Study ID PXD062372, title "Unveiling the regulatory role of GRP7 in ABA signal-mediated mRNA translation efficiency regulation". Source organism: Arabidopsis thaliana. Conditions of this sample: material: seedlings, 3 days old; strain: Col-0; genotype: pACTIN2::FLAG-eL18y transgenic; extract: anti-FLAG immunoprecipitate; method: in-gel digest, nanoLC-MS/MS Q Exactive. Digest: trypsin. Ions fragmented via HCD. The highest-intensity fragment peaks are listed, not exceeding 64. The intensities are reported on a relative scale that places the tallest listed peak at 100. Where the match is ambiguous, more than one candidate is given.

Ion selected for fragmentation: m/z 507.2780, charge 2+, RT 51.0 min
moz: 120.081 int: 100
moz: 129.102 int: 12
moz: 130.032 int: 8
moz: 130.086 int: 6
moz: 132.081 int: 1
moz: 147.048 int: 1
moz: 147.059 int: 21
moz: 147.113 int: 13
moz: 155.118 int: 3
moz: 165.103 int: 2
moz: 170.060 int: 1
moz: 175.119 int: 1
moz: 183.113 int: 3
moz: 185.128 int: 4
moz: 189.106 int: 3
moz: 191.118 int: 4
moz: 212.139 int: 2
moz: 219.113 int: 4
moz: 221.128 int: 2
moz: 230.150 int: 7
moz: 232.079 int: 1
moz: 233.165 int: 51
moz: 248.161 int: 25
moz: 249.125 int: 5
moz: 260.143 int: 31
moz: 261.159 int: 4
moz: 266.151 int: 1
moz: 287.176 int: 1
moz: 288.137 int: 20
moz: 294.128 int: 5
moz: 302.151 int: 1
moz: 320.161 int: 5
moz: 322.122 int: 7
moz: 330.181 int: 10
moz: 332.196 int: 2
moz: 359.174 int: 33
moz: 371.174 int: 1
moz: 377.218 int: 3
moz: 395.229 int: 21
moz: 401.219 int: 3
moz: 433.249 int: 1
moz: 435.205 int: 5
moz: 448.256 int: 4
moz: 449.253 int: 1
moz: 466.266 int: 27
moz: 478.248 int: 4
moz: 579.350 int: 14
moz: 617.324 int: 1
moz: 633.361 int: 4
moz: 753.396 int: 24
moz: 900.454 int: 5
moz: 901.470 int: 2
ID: LFC(+71.04)IAFTK [very likely]
PTMs: propionamide on C3 | Calculated monoisotopic mass: 1012.5416 Da | Error: -0.1 ppm | Matched intensity: 84% | Bonds covered: 6 of 7 | Protein match: Small ribosomal subunit protein eS1z (RPS3AA, Q9CAV0) | Position in protein: 137-144 | Organism: Arabidopsis thaliana | Precursor neutral mass: 1012.541 Da
Assigned peaks:
moz: 120.081 int: 100 assignment: immonium F
moz: 129.102 int: 12 assignment: y1-18
moz: 130.032 int: 8 assignment: unknown
moz: 130.086 int: 6 assignment: y1-17
moz: 132.081 int: 1 assignment: unknown
moz: 147.048 int: 1 assignment: unknown
moz: 147.059 int: 21 assignment: unknown
moz: 147.113 int: 13 assignment: y1
moz: 155.118 int: 3 assignment: unknown
moz: 165.103 int: 2 assignment: unknown
moz: 170.060 int: 1 assignment: unknown
moz: 175.119 int: 1 assignment: unknown
moz: 183.113 int: 3 assignment: unknown
moz: 185.128 int: 4 assignment: IA internal
moz: 189.106 int: 3 assignment: unknown
moz: 191.118 int: 4 assignment: AF-28 internal
moz: 212.139 int: 2 assignment: unknown
moz: 219.113 int: 4 assignment: AF internal
moz: 221.128 int: 2 assignment: FT-28 internal
moz: 230.150 int: 7 assignment: y2-18
moz: 232.079 int: 1 assignment: unknown
moz: 233.165 int: 51 assignment: a2
moz: 248.161 int: 25 assignment: y2
moz: 249.125 int: 5 assignment: FT internal
moz: 260.143 int: 31 assignment: C(+71.04)I-28 internal
moz: 261.159 int: 4 assignment: b2
moz: 266.151 int: 1 assignment: unknown
moz: 287.176 int: 1 assignment: unknown
moz: 288.137 int: 20 assignment: C(+71.04)I internal
moz: 294.128 int: 5 assignment: FC(+71.04)-28 internal
moz: 302.151 int: 1 assignment: AFT-18 internal
moz: 320.161 int: 5 assignment: AFT internal
moz: 322.122 int: 7 assignment: FC(+71.04) internal
moz: 330.181 int: 10 assignment: unknown
moz: 332.196 int: 2 assignment: IAF internal
moz: 359.174 int: 33 assignment: C(+71.04)IA internal
moz: 371.174 int: 1 assignment: unknown
moz: 377.218 int: 3 assignment: y3-18
moz: 395.229 int: 21 assignment: y3
moz: 401.219 int: 3 assignment: unknown
moz: 433.249 int: 1 assignment: unknown
moz: 435.205 int: 5 assignment: b3
moz: 448.256 int: 4 assignment: y4-18
moz: 449.253 int: 1 assignment: unknown
moz: 466.266 int: 27 assignment: y4
moz: 478.248 int: 4 assignment: unknown
moz: 579.350 int: 14 assignment: y5
moz: 617.324 int: 1 assignment: unknown
moz: 633.361 int: 4 assignment: unknown
moz: 753.396 int: 24 assignment: y6
moz: 900.454 int: 5 assignment: unknown
moz: 901.470 int: 2 assignment: unknown